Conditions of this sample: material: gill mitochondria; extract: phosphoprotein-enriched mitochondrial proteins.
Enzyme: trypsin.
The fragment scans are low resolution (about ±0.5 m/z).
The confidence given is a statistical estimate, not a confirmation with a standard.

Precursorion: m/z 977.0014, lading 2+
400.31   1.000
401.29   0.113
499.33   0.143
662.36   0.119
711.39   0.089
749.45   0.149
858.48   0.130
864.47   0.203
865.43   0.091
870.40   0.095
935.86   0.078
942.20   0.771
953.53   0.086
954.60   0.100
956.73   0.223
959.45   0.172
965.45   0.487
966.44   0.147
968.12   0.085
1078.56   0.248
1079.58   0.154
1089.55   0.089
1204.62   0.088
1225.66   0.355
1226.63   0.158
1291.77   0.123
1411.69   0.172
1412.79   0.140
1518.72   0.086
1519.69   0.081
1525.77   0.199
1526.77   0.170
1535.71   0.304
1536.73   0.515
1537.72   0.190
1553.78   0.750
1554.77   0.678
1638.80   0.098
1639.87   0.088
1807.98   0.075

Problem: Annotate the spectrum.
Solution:
- y4, 400.31
- y5, 499.33
- y6, 662.36
- y7, 749.45
- y8, 864.47
- y9, 965.45
- y10, 1078.56
- y11, 1225.66
- y13, 1411.69
- y14, 1525.77
- y15, 1638.80
- b10, 1089.55
- b11, 1204.62
- b12, 1291.77
- b14, 1553.78
- b7-NH3, 711.39
- b8-NH3, 858.48
- b14-H2O, 1535.71
- b14-NH3, 1536.73
- precursor-H2O 2+, 968.12
- y4 13C, 401.29
- y8 13C, 865.43
- y9 13C, 966.44
- y10 13C, 1079.58
- y11 13C, 1226.63
- y13 13C, 1412.79
- y14 13C, 1526.77
- b14-NH3 13C, 1537.72
- b14 13C, 1554.77
- y15 13C, 1639.87

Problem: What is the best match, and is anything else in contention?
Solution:
* NTVLNGEFLTDSYVPGVK - 0.99

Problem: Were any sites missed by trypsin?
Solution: Zero missed sites.

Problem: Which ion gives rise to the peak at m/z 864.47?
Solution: The signal at m/z 864.47 corresponds to y8, namely the last 8 residues (DSYVPGVK), charge 1+.